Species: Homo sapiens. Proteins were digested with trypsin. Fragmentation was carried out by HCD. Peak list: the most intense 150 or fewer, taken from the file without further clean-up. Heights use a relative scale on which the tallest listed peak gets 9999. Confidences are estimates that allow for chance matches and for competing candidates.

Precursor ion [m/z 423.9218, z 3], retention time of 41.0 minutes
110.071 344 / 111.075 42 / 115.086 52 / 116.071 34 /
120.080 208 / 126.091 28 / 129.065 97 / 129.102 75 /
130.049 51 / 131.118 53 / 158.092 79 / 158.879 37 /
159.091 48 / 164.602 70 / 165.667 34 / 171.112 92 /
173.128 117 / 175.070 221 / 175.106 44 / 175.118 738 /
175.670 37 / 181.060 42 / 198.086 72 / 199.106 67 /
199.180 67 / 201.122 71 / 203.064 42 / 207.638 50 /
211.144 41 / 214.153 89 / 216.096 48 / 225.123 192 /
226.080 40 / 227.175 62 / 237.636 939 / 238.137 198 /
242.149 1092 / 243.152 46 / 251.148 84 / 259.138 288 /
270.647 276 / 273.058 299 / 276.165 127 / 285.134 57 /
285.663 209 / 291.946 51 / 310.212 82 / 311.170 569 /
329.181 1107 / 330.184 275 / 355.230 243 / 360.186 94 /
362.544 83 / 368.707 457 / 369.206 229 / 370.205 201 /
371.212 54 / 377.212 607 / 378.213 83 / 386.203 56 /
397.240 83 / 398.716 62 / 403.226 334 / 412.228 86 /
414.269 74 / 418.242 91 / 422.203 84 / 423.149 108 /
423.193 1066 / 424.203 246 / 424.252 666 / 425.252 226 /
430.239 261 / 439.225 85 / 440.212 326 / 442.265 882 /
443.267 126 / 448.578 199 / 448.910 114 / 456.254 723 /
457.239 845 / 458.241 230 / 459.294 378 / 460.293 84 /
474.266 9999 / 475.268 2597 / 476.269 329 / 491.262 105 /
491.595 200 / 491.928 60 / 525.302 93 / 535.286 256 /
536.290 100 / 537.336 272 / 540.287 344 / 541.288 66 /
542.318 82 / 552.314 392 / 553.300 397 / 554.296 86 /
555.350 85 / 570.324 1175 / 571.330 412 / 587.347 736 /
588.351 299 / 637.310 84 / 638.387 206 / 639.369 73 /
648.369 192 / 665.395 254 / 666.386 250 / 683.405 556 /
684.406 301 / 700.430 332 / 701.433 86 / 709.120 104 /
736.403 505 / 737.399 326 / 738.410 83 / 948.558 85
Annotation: y4 = 474.266; y4 iso1 = 475.268; b5 = 570.324; b3 = 329.181; b2 = 242.149; y4 2+ = 237.636; b4 = 442.265; y4-NH3 = 457.239; y1 = 175.118; y5 = 587.347; y4-H2O = 456.254; y3 = 377.212; b3-H2O = 311.170; b6 = 683.405; b5 iso1 = 571.330; b5-NH3 = 553.300; b5-H2O = 552.314; y6 = 700.430; y4 iso2 = 476.269; b6 iso1 = 684.406; y5 iso1 = 588.351; y2-NH3 = 259.138; b3 iso1 = 330.184; b6-H2O = 665.395; b6-NH3 = 666.386; internal LQI = 355.230; y4-NH3 iso1 = 458.241; y5-NH3 2+ = 285.663; y4 2+ iso1 = 238.137; b2-NH3 = 225.123; y2 = 276.165; b4 iso1 = 443.267; internal SL-CO = 173.128; y3-NH3 = 360.186; internal PT-CO = 171.112; precursor-NH3 3+ = 418.242; a2 = 214.153; y6 iso1 = 701.433; y3 iso1 = 378.213; y1-NH3 = 158.092; a4 = 414.269; internal QS-H2O = 198.086; internal SL = 201.122; internal IL-CO = 199.180; internal PT = 199.106; internal IL = 227.175; internal QS = 216.096; b2 iso1 = 243.152; internal LP = 211.144
Possible identities: {"IQSLQILPTTR": "99%"}
PTMs: none | Precursor error: -1.3 ppm | Explained intensity: 72% | Protein match: Multimerin-1 (MMRN1, Q13201) | Position in protein: 49-59 | Species: Homo sapiens | Neutral mass: 1268.744 Da
Probable co-eluting peptide: DSQQFHLVPVHLDR/4 at m/z 423.47, with b2 = 203.064; y3 = 403.226; y4 = 540.287; y6 = 736.403; y8 = 948.558